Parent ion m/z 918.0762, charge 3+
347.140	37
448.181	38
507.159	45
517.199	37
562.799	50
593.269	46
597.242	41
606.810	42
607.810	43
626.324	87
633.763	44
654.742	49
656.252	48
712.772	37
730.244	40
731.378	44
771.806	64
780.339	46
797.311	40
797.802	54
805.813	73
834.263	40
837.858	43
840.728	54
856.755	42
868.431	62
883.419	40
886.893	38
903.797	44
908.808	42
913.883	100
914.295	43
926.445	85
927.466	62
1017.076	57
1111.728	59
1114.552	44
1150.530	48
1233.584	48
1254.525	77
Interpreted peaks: no ion series assigned
Possible identities: unknown
Measured neutral mass: 2751.207 Da

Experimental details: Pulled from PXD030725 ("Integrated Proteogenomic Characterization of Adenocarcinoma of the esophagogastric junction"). The sample was obtained from Homo sapiens. enzyme=trypsin. Instrument for these spectra: autoflex.